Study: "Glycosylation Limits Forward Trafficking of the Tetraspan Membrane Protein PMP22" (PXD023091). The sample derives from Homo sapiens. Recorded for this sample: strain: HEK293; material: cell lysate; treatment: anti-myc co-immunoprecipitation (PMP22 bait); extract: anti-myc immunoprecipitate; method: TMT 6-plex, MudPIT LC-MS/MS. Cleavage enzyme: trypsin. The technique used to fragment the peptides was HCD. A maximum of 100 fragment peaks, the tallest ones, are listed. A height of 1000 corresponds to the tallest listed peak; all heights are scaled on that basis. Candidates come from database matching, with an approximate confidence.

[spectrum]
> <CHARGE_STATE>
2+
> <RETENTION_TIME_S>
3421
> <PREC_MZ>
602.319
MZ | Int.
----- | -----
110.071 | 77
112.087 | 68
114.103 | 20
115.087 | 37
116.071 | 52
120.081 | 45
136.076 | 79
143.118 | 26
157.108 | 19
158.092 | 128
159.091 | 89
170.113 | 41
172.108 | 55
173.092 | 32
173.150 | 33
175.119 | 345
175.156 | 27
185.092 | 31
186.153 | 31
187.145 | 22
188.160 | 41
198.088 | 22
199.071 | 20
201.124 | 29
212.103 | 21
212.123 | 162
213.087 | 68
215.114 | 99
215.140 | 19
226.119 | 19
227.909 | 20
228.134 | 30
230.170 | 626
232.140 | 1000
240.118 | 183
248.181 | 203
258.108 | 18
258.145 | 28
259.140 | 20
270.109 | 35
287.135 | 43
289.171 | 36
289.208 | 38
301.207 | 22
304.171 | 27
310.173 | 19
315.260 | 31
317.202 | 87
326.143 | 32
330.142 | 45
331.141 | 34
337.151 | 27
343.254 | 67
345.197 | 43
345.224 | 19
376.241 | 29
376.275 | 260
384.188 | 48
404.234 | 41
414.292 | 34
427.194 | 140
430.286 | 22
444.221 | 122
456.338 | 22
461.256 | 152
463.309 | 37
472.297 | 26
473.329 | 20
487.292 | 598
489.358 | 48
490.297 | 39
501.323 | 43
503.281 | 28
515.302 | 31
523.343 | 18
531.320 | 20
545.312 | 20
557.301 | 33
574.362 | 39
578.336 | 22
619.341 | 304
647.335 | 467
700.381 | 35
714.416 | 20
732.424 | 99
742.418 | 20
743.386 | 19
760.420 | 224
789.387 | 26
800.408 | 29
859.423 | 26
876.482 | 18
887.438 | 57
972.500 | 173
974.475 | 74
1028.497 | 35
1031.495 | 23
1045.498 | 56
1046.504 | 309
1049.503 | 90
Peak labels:
| m/z | ion |
|---|---|
| 175.119 | y1 +R |
| 232.140 | y2 +G |
| 444.221 | y4 +PD |
| 557.301 | y5 +I |
| 743.386 | y6 +W |
| 800.408 | y7 +G |
| 887.438 | y8 +S |
| 317.202 | b1 +(tmt)-S |
| 404.234 | b2 +S |
| 461.256 | b3 +G |
| 647.335 | b4 +W |
| 760.420 | b5 +I |
| 972.500 | b7 +PD |
| 157.108 | y1-H2O |
| 158.092 | y1-NH3 |
| 215.114 | y2-NH3 |
| 330.142 | y3-NH3 |
| 427.194 | y4-NH3 |
| 289.208 | a1 |
| 376.241 | a2 |
| 619.341 | a4 |
| 732.424 | a5 |
| 270.109 | int PDG |
| 331.141 | int SGW |
| 112.087 | Imm-R-NH3 |
| 159.091 | Imm-W |
| 230.170 | cleaved tag |
Sequence: (tmt)-SSGWIPDGR
Probability: 0.99
Mods: a TMT 6/10/11-plex tag on the N-terminus | Calculated monoisotopic mass: 1202.6247 Da | Bond coverage: 7 of 8 | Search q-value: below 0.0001 | Source protein: Sodium channel modifier 1 (SCNM1, Q9BWG6) | Protein positions: 198-206